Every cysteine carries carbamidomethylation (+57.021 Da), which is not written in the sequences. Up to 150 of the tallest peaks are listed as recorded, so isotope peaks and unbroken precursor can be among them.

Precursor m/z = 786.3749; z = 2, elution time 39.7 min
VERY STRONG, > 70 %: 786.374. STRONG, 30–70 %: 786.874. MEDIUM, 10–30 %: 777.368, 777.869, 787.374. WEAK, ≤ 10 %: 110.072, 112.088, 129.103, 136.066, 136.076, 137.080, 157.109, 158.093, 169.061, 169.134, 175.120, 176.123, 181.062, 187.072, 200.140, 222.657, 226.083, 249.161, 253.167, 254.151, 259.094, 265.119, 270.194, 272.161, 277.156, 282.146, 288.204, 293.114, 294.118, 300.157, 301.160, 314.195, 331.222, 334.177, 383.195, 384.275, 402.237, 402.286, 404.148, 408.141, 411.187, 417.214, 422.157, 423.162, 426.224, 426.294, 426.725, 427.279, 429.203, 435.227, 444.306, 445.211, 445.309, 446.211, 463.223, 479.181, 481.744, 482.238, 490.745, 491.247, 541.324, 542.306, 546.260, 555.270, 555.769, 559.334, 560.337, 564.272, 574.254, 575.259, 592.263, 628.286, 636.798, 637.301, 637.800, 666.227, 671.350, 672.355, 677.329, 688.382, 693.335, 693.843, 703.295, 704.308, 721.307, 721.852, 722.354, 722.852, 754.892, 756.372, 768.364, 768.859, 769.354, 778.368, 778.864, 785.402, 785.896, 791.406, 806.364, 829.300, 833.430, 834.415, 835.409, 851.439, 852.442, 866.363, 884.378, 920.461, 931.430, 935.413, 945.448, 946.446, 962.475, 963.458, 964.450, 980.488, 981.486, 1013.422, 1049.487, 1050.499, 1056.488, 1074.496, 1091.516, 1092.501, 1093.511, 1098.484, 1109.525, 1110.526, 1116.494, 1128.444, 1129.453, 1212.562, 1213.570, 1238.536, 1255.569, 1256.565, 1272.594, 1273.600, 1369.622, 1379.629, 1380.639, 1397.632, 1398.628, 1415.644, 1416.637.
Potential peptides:
1. Q[Deamidated]GIYEEYEDIRR, near certain
Chemical formula: C68H102N18O25
Calculated monoisotopic mass: 1570.7264 Da
Backbone bonds with an ion: 11 of 11
Source protein: Tyrosine-protein phosphatase non-receptor type 9 (PTPN9, P43378)
Position in protein: 301-312
Residues the ladder does not order: none
Ions assigned: 786.374 = p++, 786.874 = p++ iso1, 777.368 = p-H2O++, 777.869 = p-H2O++ iso1, 787.374 = p++ iso2, 444.306 = y3, 721.852 = y11++, 175.120 = y1, 778.368 = p-H2O++ iso2, 722.354 = y11++ iso1, 136.076 = Imm-Y, 636.798 = y9++, 300.157 = b3, 490.745 = y7++, 187.072 = b2, 293.114 = YE internal, 963.458 = y7-NH3, 1397.632 = b11, 834.415 = y6-NH3, 559.334 = y4, 1092.501 = y8-NH3, 1255.569 = y9-NH3, 851.439 = y6, 422.157 = YEE internal, 637.301 = y9++ iso1, 1398.628 = b11 iso1, 426.224 = y6++, 693.335 = y10++, 671.350 = y5-NH3, 1109.525 = y8, 542.306 = y4-NH3, 980.488 = y7, 445.309 = y3 iso1, 574.254 = b5-H2O, 1128.444 = b9, 427.279 = y3-NH3, 555.270 = y8++, 1256.565 = y9-NH3 iso1, 491.247 = y7++ iso1, 703.295 = b6-H2O, 1093.511 = y8-NH3 iso1, 445.211 = b4-H2O, 1272.594 = y9, 265.119 = YE-CO internal, 1129.453 = b9 iso1, 592.263 = b5, 721.307 = b6, 722.852 = y11++ iso2, 417.214 = y6-H2O++, 962.475 = y7-H2O, 463.223 = b4, 272.161 = a3, 564.272 = a5, 852.442 = y6 iso1, 481.744 = y7-H2O++, 560.337 = y4 iso1, 331.222 = y2, 112.088 = Imm-R-NH3, 884.378 = b7, 688.382 = y5, 426.725 = y6++ iso1, 169.061 = b2-H2O, 1379.629 = b11-H2O, 833.430 = y6-H2O, 404.148 = YEE-H2O internal, 541.324 = y4-H2O, 282.146 = b3-H2O, 637.800 = y9++ iso2, 435.227 = a4, 259.094 = EE internal, 981.486 = y7 iso1, 1091.516 = y8-H2O, 546.260 = y8-H2O++, 426.294 = y3-H2O, 314.195 = y2-NH3, 1013.422 = b8, 1273.600 = y9 iso1, 270.194 = IR internal, 866.363 = b7-H2O, 249.161 = IY-CO internal, 628.286 = y9-NH3++, 1110.526 = y8 iso1, 575.259 = b5-H2O iso1, 176.123 = y1 iso1, 423.162 = YEE internal iso1, 301.160 = b3 iso1, 482.238 = y7-NH3++, 408.141 = YED internal, 157.109 = y1-H2O, 294.118 = YE internal iso1, 446.211 = b4-H2O iso1, 137.080 = Imm-Y iso1, 334.177 = GIY internal, 778.864 = p-H2O++ iso3, 1380.639 = b11-H2O iso1, 158.093 = y1-NH3, 555.769 = y8++ iso1, 672.355 = y5-NH3 iso1, 277.156 = IY internal

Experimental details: The sample comes from Homo sapiens. Protease used: trypsin. For these spectra the fragmentation method was HCD.